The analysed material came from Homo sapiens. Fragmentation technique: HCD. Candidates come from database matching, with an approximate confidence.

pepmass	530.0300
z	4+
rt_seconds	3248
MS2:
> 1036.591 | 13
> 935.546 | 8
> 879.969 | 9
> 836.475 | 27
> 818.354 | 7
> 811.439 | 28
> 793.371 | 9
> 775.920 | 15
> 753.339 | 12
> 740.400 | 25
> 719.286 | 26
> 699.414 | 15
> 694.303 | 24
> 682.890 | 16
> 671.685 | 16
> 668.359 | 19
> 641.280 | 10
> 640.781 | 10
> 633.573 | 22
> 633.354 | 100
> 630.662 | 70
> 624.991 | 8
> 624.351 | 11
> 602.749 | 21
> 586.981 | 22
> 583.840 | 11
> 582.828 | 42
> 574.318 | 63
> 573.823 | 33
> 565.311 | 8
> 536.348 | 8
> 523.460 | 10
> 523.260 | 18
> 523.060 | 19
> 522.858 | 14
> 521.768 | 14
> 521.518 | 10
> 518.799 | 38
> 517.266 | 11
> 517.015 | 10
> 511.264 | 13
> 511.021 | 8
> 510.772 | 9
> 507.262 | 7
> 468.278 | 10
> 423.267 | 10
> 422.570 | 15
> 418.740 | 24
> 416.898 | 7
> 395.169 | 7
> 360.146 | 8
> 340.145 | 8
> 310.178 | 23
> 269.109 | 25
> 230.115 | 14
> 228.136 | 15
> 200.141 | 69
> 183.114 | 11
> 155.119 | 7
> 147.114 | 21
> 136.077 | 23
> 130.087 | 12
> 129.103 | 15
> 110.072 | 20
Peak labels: y1 = 147.11, y2 = 310.18, y3 = 423.27, y4 = 536.35, y5 = 699.41, y6 = 836.48, y6++ = 418.74, y7 = 935.55, y7++ = 468.28, y8 = 1036.59, y8++ = 518.80, y9++ = 582.83, y10++ = 633.35, y10+++ = 422.57, y11++ = 682.89, y12++ = 740.40, y13++ = 775.92, y14++ = 811.44, y15++ = 879.97, y15+++ = 586.98, y16+++ = 630.66, y17+++ = 668.36, b2 = 228.14, b7 = 753.34, y1-H2O = 129.10, y1-NH3 = 130.09, y9-H2O++ = 573.82, y9-NH3++ = 574.32, y10-H2O++ = 624.35, a2 = 200.14, internal TQ = 230.12, internal MH = 269.11, internal MHA = 340.15, internal HAAD = 395.17, Imm-H = 110.07, Imm-Y = 136.08
Ranking:
* NLMHAADVTQTVHYLLYK (0.99)
PTMs: none | Chemical formula: C96H149N25O27S | Share of listed intensity explained: 72% | Species: Homo sapiens | Neutral mass: 2116.091 Da | Order not fixed by the main ion series: none